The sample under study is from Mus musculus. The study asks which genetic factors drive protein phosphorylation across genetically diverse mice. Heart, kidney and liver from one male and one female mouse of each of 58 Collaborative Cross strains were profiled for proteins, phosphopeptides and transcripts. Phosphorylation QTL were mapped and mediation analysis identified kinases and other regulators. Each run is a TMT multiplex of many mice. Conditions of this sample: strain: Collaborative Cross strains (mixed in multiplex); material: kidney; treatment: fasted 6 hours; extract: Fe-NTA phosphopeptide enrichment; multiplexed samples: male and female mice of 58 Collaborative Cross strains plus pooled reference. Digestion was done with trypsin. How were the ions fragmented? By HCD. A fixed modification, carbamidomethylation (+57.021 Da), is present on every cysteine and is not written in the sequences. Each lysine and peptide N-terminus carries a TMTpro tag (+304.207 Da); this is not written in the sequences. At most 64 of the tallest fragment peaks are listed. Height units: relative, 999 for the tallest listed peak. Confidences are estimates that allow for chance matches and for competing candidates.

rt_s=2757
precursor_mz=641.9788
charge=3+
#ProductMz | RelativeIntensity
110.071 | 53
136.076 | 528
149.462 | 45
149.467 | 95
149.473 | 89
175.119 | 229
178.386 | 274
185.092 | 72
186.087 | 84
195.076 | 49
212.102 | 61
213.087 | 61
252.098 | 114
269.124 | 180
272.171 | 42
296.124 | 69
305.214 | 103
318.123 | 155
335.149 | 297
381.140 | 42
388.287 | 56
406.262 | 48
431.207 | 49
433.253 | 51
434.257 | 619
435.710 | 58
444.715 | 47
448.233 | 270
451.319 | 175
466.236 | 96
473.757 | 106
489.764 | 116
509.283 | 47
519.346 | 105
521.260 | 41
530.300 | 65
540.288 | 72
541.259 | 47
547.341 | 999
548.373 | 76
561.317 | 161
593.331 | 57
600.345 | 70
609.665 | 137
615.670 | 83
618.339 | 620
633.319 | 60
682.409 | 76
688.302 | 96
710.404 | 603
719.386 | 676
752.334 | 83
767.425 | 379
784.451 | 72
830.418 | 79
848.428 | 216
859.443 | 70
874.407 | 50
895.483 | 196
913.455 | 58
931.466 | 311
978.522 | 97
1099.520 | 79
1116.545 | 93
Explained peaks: {"175.119": "y1+", "335.149": "y2+", "448.233": "y3+", "561.317": "y4+", "618.339": "y5+", "719.386": "y6+", "848.428": "y7+", "434.257": "b1+", "547.341": "b2+", "710.404": "b3+", "767.425": "b4+", "895.483": "b5+", "318.123": "y2-NH3+", "431.207": "y3-NH3+", "830.418": "y7-H2O+", "931.466": "y8-H3PO4+", "466.236": "y8-H3PO4++", "1116.545": "y10-H3PO4+", "978.522": "b6-H3PO4+", "406.262": "a1+", "519.346": "a2+", "682.409": "a3+", "186.087": "int(GQ)", "136.076": "imm. Y", "305.214": "cleaved tag"}
Proposed peptide: EIYGQT(ph)ETGLICR [almost certain, 99%]
Mods: phosphorylation on T6; Theoretical neutral mass: 1922.9134 Da; Precursor mass error: +0.6 ppm; Bonds covered: 12 of 12; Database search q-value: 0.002; Neutral mass: 1922.915 Da; Order not fixed by the main ion series: none